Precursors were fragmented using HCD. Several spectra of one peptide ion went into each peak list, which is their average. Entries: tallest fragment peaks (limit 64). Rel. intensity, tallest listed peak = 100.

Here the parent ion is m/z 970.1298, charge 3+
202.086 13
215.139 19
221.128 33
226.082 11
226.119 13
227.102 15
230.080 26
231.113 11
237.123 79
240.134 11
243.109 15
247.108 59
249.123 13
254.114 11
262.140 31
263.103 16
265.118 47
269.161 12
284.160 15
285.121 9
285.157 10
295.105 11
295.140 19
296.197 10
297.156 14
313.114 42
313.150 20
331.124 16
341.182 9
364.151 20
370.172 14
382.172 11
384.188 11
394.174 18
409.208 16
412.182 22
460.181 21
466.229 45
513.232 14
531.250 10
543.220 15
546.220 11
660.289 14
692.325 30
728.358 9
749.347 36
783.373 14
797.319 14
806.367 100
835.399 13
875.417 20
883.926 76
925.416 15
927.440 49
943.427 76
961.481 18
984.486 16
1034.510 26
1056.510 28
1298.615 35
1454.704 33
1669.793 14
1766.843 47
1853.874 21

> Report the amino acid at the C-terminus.
It is lysine (K).

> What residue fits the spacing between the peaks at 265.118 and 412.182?
The two peaks differ by 147.064; this matches phenylalanine (F), residue mass 147.068.

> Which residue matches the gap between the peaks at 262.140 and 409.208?
The gap amounts to 147.068; the matching residue is phenylalanine (F) at residue mass 147.068.

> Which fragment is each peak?
215.139 (int. TL); 221.128 (int. TF-28); 227.102 (int. PE); 230.080 (int. DGG); 231.113 (int. TF-18); 237.123 (a2); 243.109 (int. NQ); 247.108 (b2-18); 249.123 (int. TF); 262.140 (y2); 263.103 (int. FD); 265.118 (b2); 285.157 (int. QGV); 295.140 (int. PSQ-18); 313.150 (int. PSQ); 331.124 (int. DGGT); 364.151 (int. TFD); 370.172 (int. PSQG); 384.188 (a3); 394.174 (b3-18); 409.208 (y3); 412.182 (b3); 466.229 (y4); 546.220 (int. PEGFD); 692.325 (y6); 749.347 (y7); 783.373 (y15-17(2+)); 806.367 (y8); 835.399 (y16(2+)); 875.417 (y17-17(2+)); 883.926 (y17(2+)); 925.416 (y9-18); 927.440 (y18(2+)); 943.427 (y9); 1034.510 (y20(2+)); 1056.510 (y10); 1298.615 (y12); 1454.704 (precursor(2+)); 1669.793 (y16); 1766.843 (y17); 1853.874 (y18)

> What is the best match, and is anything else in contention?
{"YTFDGGTVTLSPSQGVNQLHGGPEGFDK": 0.99}

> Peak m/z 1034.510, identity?
m/z 1034.510 represents y20(2+), namely the last 20 residues (TLSPSQGVNQLHGGPEGFDK), charge 2+.